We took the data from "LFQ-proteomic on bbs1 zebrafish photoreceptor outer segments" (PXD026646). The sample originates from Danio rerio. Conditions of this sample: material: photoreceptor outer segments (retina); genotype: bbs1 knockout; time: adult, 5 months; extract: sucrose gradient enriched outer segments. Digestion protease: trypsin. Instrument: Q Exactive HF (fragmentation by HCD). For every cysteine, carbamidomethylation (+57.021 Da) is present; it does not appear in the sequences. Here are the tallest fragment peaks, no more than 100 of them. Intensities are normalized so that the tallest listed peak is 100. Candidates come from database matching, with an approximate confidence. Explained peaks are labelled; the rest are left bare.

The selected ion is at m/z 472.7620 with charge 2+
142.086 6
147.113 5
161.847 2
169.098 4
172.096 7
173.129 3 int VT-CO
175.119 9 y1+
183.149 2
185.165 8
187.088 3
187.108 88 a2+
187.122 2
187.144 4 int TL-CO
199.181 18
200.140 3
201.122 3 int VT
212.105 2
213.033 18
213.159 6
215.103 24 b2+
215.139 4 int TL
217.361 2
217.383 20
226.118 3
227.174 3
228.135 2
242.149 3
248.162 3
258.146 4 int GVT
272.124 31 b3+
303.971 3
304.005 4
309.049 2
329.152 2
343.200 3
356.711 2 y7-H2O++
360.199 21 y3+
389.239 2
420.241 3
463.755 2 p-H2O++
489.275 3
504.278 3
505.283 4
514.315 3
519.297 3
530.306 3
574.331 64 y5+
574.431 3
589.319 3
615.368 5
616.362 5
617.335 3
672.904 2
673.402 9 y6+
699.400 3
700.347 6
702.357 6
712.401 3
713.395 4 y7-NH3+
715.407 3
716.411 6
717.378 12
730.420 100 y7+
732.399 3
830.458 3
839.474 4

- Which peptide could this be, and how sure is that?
    DVGVTLGQR, 0.98

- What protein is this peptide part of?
  Neurotrimin (ntm, E7FH58), residues 224 to 232.